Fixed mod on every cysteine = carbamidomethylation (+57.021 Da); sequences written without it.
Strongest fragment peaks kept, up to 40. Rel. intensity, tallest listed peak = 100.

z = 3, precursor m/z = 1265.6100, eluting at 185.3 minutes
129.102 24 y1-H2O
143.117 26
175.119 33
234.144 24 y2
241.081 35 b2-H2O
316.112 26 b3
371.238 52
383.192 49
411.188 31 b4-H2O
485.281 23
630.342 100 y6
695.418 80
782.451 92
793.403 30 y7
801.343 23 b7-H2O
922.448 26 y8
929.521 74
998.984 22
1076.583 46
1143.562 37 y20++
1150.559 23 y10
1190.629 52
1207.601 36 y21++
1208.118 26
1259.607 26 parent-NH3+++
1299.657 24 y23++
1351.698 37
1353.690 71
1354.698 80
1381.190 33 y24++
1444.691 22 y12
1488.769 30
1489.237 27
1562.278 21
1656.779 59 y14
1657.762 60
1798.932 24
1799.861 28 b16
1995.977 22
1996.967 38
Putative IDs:
1. EEGIENFDVYAIKPGHPLQPDFFLDEYPEAVSK selected as M+1: 90%
Modifications: none
Calculated mass: 3792.8199 Da
Intensity explained: 38%
Bonds covered: 13 of 32
Protein match: Hydroxysteroid dehydrogenase-like protein 2 (HSDL2, Q6YN16)
Position in protein: 251-283

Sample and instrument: Source species: Homo sapiens. Sample details: run type: fraction series; strain: HEK293; material: cells; dose: 250 µg peptide; fraction: 02. Protein cleavage by trypsin. Tandem mass spectra were obtained by HCD.